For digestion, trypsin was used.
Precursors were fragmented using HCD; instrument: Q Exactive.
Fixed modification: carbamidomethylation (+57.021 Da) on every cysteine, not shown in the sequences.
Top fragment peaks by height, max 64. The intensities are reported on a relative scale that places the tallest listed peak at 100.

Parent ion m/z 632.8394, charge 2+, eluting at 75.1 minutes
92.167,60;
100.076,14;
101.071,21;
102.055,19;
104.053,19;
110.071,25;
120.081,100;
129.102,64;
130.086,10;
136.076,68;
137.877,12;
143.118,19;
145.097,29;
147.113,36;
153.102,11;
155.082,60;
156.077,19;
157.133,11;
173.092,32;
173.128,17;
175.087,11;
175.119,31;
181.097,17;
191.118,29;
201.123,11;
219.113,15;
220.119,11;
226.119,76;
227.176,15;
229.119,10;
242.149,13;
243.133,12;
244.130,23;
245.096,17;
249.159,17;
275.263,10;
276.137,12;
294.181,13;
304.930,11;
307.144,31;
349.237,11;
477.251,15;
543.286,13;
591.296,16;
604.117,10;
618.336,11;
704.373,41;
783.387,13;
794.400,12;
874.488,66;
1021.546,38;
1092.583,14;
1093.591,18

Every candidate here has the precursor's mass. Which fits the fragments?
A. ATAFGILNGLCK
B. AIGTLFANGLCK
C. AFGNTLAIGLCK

Result: A, ATAFGILNGLCK.

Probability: 99%
Annotated peaks: 120.081 imm. F, 129.102 y1-H2O, 130.086 y1-NH3, 145.097 a2, 147.113 y1, 155.082 b2-H2O, 173.092 b2, 191.118 internal AF-CO, 219.113 internal AF, 226.119 b3-H2O, 227.176 internal IL, 244.130 b3, 276.137 internal AFG, 307.144 y2, 477.251 y4, 543.286 b6-H2O, 591.296 y5, 704.373 y6, 874.488 y8, 1021.546 y9, 1092.583 y10, 1093.591 y10 isotope